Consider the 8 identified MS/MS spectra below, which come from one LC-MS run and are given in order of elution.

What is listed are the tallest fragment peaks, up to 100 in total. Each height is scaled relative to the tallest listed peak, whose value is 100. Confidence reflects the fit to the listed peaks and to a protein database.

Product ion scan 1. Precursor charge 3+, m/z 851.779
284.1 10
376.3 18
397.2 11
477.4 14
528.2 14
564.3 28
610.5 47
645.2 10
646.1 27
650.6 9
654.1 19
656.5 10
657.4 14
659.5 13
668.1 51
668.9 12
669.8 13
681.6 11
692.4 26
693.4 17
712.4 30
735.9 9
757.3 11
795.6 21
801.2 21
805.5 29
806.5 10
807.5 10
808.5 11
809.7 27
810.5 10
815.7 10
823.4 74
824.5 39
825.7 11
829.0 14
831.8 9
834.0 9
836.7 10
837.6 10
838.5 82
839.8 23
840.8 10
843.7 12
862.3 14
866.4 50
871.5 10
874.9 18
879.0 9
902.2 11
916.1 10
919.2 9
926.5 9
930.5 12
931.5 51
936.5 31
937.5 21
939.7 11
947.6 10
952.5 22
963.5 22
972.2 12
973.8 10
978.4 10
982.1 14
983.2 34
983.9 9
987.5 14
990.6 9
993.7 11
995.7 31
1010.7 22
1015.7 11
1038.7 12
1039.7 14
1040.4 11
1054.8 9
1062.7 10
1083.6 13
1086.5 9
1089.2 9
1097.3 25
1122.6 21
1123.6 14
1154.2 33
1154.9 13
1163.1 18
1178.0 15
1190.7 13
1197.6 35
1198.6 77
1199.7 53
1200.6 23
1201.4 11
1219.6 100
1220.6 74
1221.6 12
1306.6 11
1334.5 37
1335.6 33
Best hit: [TMT6plex]-MTITEFMNHPWIMQSTK[TMT6plex]
Estimated confidence: confident
Other contenders: none
PTMs: a TMT 6/10/11-plex tag on the N-terminus and a TMT 6/10/11-plex tag on K17
Fragment ions:
y1	376.3
y2	477.4
y3	564.3
y8^2	610.5
b9^2	668.1
y4	692.4
y10^2	735.9
b5 or y5-H2O	805.5
y5	823.4
y5 M+1	824.5
b12^2	866.4
y12^2	874.9
b13^2	931.5
y6	936.5
y6 M+1	937.5
b6	952.5
b14^2	995.7
y7	1122.6
y7 M+1	1123.6
b8	1197.6
y8	1219.6
y8 M+1	1220.6
b9	1334.5
b9 M+1	1335.6

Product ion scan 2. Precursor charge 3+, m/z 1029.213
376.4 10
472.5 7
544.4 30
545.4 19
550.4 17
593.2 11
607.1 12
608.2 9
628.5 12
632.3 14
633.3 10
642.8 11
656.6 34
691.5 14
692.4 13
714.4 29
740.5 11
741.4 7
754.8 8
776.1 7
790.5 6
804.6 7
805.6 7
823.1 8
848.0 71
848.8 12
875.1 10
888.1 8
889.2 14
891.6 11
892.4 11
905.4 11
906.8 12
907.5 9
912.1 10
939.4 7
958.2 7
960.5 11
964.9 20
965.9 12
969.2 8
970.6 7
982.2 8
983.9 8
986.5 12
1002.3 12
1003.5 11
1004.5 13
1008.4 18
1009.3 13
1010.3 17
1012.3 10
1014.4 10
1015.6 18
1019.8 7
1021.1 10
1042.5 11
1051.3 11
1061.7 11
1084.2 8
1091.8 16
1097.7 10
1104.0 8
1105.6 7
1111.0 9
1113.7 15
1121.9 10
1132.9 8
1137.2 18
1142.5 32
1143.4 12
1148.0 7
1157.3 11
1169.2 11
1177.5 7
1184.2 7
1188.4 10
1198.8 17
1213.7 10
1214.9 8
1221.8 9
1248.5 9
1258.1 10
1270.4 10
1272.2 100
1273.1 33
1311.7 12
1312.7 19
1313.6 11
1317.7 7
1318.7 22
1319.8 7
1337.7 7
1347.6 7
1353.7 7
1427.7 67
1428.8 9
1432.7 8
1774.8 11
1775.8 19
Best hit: [TMT6plex]-QFASLEHGIVPVTSDC[Nethylmaleimide]QDLFPAK[TMT6plex]
Estimated confidence: probable
Other contenders: none
PTMs: a TMT 6/10/11-plex tag on the N-terminus, N-ethylmaleimide on C16 and a TMT 6/10/11-plex tag on K23
Fragment ions:
y1	376.4
y3	544.4
b8^2	550.4
b9^2	607.1
b10^2	656.6
y4	691.5
b12^2	754.8
y5	804.6
y13^2	888.1
b6	905.4
b16^2	1019.8
b7	1042.5
b17^2	1084.2
b10	1311.7
y13	1774.8

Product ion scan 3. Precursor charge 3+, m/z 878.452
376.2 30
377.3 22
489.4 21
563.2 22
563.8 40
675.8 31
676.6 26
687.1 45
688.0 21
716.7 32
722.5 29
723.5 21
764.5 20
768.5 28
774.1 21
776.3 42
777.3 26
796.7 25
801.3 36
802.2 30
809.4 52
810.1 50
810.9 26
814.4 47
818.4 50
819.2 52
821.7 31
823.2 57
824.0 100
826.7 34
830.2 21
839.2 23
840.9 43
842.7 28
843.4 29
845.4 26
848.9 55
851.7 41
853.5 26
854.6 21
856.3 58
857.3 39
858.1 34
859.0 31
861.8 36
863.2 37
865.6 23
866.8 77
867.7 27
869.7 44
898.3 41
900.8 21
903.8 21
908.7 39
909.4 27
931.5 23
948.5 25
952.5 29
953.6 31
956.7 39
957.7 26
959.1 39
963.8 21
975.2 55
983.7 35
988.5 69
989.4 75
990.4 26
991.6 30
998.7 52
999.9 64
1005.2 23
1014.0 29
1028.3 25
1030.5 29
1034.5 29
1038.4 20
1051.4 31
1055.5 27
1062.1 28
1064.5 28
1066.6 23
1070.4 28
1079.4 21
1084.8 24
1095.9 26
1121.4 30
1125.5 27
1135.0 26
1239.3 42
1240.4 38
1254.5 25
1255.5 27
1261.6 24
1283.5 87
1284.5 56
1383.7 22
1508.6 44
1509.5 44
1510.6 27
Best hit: [TMT6plex]-TLMFFEGC[Nethylmaleimide]PQHLGC[Nethylmaleimide]TIK[TMT6plex]
Estimated confidence: probable
Other contenders: none
PTMs: a TMT 6/10/11-plex tag on the N-terminus, N-ethylmaleimide on C8, N-ethylmaleimide on C14 and a TMT 6/10/11-plex tag on K17
Fragment ions:
y1	376.2
y2	489.4
y9^2	675.8
y14^3	687.1
b4	722.5
y16^3	768.5
y4	818.4
b11^2	823.2
b13^2	908.7
y13^2	956.7
y6	988.5
y14^2	1030.5
b7	1055.5
y15^2	1095.9
y7	1125.5
b8	1283.5
b8 M+1	1284.5
b10	1508.6
b10 M+1	1509.5

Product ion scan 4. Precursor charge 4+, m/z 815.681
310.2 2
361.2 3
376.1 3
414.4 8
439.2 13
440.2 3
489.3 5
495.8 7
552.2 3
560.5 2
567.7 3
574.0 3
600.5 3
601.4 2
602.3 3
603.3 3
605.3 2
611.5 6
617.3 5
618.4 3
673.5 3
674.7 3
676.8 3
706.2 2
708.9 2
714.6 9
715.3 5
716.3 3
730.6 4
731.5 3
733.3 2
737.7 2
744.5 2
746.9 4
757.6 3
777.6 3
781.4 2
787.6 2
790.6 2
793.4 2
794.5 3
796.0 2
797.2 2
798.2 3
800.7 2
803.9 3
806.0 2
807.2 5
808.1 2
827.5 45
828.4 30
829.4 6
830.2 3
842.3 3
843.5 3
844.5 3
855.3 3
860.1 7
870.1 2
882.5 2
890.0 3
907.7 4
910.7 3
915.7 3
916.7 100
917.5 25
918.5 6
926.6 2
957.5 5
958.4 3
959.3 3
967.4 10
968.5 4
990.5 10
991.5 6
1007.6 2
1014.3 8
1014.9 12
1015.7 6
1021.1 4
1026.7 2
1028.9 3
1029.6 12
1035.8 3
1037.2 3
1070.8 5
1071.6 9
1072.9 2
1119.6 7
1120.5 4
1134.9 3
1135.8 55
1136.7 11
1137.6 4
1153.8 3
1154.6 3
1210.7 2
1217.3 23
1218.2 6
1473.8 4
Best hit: [TMT6plex]-C[Nethylmaleimide]QFGPTDK[TMT6plex]EEIPVLEYPLQQWR
Estimated confidence: confident
Other contenders: none
PTMs: a TMT 6/10/11-plex tag on the N-terminus, N-ethylmaleimide on C1 and a TMT 6/10/11-plex tag on K8
Fragment ions:
y2	361.2
y6^2	414.4
y3	489.3
y4	617.3
b3	733.3
y6	827.5
y6 M+1	828.4
b11^2	916.7
y7	990.5
y7 M+1	991.5
b13^2	1014.9
b14^2	1071.6
y8	1119.6
y8 M+1	1120.5
b15^2	1135.8
b16^2	1217.3

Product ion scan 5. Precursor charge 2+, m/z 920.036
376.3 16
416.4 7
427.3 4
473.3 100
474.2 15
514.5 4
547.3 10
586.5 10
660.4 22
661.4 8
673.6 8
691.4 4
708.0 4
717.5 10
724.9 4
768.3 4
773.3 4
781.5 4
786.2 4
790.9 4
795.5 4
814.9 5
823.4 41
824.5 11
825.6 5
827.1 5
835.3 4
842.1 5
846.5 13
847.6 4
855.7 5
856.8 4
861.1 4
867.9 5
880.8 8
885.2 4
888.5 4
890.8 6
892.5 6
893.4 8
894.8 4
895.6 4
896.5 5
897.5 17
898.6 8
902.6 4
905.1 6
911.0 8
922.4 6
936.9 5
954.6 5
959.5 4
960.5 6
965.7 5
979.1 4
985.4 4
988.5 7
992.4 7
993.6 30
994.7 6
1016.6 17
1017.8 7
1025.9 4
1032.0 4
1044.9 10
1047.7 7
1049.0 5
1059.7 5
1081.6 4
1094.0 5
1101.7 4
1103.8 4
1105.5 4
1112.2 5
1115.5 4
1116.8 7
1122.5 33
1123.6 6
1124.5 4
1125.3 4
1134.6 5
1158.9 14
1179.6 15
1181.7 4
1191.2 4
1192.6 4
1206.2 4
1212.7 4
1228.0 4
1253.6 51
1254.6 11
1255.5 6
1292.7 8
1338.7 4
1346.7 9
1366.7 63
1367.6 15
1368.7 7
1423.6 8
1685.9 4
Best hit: [TMT6plex]-SVMLYVAEMIPK[TMT6plex]
Estimated confidence: confident
Other contenders: none
PTMs: a TMT 6/10/11-plex tag on the N-terminus and a TMT 6/10/11-plex tag on K12
Fragment ions:
y1	376.3
b2	416.4
y2	473.3
y2 M+1	474.2
b3	547.3
y3	586.5
b4	660.4
b4 M+1	661.4
y4	717.5
a5	795.5
b5	823.4
b5 M+1	824.5
y5	846.5
y5 M+1	847.6
prec-H2O^2	911.0
b6	922.4
b7	993.6
b7 M+1	994.7
y7	1016.6
b8	1122.5
b8 M+1	1123.6
y8	1179.6
b9	1253.6
b9 M+1	1254.6
y9	1292.7
a10	1338.7
b10	1366.7
b10 M+1	1367.6
y10	1423.6

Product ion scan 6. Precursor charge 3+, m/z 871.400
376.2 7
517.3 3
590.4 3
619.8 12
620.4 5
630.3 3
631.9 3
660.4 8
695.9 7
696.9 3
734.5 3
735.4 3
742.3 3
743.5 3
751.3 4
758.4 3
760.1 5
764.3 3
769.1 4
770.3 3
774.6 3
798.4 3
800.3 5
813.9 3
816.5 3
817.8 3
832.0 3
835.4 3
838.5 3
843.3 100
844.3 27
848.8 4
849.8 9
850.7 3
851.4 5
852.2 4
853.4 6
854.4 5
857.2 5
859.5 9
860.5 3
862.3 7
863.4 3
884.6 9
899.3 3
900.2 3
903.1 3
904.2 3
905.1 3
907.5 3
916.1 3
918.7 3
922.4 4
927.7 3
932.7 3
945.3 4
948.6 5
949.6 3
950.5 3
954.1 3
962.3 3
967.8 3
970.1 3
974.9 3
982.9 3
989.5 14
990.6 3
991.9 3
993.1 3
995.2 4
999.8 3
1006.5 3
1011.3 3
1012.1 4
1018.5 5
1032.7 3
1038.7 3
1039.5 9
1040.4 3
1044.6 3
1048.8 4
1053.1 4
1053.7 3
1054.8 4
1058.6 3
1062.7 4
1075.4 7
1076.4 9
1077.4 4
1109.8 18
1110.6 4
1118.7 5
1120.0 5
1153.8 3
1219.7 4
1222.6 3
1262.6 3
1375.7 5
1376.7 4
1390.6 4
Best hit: [TMT6plex]-MC[Nethylmaleimide]INMEWGAFGDDGTLNDIR
Estimated confidence: probable
Other contenders: none
PTMs: a TMT 6/10/11-plex tag on the N-terminus and N-ethylmaleimide on C2
Fragment ions:
y4	517.3
y5	630.3
b8^2	660.4
b4	816.5
y9	1018.5
b16-H2O^2	1039.5
y10	1075.4
b6	1076.4
b6 M+1	1077.4
y11	1222.6
b7	1262.6
b9	1390.6

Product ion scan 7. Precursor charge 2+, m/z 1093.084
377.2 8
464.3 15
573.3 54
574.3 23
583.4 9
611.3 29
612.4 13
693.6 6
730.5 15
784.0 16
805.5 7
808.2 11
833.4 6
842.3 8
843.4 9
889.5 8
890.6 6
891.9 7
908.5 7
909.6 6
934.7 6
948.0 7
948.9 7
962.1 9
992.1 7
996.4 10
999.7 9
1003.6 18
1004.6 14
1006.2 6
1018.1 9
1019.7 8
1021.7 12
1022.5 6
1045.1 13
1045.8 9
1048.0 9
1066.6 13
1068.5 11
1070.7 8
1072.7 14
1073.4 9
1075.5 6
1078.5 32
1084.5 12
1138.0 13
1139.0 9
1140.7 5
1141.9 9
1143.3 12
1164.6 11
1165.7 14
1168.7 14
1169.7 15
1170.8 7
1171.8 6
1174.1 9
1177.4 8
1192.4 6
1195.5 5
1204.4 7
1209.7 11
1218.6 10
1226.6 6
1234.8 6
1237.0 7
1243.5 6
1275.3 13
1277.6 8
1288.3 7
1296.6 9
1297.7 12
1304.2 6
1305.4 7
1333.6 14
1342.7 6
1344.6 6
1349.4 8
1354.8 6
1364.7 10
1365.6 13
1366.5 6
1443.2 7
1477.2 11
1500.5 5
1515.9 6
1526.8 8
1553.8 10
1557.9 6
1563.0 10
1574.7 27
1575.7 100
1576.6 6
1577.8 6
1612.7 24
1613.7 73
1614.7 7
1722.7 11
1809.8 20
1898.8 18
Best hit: [TMT6plex]-FSFPLSLFQGSGDGVEIR
Estimated confidence: confident
Other contenders: none
PTMs: a TMT 6/10/11-plex tag on the N-terminus
Fragment ions:
b1	377.2
b2	464.3
y5	573.3
y5 M+1	574.3
a3	583.4
b3	611.3
b3 M+1	612.4
y14-H2O^2	730.5
y9	889.5
b6	908.5
b7-H2O	1003.6
b7-H2O M+1	1004.6
b7	1021.7
b7 M+1	1022.5
a8	1140.7
y11	1164.6
b8	1168.7
y12	1277.6
b9	1296.6
y13	1364.7
y15	1574.7
b13	1612.7

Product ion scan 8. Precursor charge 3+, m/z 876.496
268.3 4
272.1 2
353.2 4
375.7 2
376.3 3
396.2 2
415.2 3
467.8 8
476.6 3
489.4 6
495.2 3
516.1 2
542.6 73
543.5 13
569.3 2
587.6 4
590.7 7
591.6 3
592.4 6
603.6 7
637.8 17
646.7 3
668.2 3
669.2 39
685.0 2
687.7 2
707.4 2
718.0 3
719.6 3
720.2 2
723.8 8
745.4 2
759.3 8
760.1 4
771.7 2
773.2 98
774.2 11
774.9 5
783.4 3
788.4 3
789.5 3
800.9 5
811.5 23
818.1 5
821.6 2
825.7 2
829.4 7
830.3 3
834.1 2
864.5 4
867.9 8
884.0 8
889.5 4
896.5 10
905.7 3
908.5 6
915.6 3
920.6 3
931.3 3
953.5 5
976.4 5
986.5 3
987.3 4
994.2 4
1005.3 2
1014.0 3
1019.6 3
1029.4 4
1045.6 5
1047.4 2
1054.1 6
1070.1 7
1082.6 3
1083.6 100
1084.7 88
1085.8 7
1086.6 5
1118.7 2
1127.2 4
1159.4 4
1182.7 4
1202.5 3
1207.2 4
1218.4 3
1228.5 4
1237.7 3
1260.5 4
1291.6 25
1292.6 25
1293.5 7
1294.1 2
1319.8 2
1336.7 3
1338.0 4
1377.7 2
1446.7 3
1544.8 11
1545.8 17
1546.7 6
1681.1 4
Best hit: [TMT6plex]-IPFLEFSC[Nethylmaleimide]PGVPPGLETLK[TMT6plex]
Estimated confidence: confident
Other contenders: none
PTMs: a TMT 6/10/11-plex tag on the N-terminus, N-ethylmaleimide on C8 and a TMT 6/10/11-plex tag on K19
Fragment ions:
y1	376.3
y8^2	542.6
b3-H2O	569.3
y11^2	669.2
y4	719.6
b11^2	773.2
b5-H2O	811.5
y6	889.5
y7	986.5
b16^2	1019.6
b7-H2O	1045.6
b17^2	1070.1
y8	1083.6
y9	1182.7
b8	1291.6
y11	1336.7
b11	1544.8

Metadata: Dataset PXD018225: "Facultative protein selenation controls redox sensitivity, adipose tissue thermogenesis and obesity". In terms of species, the sample is from Mus musculus. Proteolysis: trypsin. The instrument was LTQ Orbitrap Velos, and the fragmentation method was CID. Fragment m/z values are accurate only to about 0.5.